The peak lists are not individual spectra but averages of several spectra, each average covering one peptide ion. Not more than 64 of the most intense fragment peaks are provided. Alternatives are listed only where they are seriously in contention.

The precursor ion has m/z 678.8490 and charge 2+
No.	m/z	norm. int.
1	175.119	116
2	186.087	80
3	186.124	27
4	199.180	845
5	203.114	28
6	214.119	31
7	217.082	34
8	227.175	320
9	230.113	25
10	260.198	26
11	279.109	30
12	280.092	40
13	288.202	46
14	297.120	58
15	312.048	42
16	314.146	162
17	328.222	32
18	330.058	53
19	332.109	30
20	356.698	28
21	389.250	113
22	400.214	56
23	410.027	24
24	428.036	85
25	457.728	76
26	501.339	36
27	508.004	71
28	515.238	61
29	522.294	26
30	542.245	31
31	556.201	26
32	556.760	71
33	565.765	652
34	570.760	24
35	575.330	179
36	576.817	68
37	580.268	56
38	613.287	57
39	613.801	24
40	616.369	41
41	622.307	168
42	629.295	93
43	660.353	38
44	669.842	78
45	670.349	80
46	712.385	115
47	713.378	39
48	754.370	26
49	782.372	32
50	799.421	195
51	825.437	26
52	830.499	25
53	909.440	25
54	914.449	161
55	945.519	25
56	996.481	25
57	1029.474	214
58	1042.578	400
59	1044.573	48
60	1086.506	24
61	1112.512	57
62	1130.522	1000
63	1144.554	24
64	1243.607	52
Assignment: LITDDSHWTLR
Match probability: 0.99
Competing matches: none
Modified residues: none | Molecular formula: C60H93N17O19 | Intensity explained: 72% | Bonds covered: 10 of 10 | Protein: Exopolyphosphatase (ppx, P0AFL6) | Position in protein: 460-470 | Order taken from the database: none
Peak annotations:
m/z 175.119: y1
m/z 199.180: a2
m/z 217.082: internal-TD
m/z 227.175: b2
m/z 288.202: y2
m/z 328.222: b3
m/z 332.109: internal-TDD
m/z 356.698: y5++
m/z 389.250: y3
m/z 400.214: y6++
m/z 457.728: y7++
m/z 515.238: y8++
m/z 556.760: y9-H2O++
m/z 565.765: y9++
m/z 575.330: y4
m/z 622.307: y10++
m/z 669.842: precursor-H2O++
m/z 670.349: precursor-H2O++ isotope
m/z 712.385: y5
m/z 713.378: y5 isotope
m/z 754.370: a7
m/z 782.372: b7
m/z 799.421: y6
m/z 914.449: y7
m/z 1029.474: y8
m/z 1112.512: y9-H2O
m/z 1130.522: y9
m/z 1243.607: y10

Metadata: The sample originates from Escherichia coli. For these spectra the fragmentation method was HCD.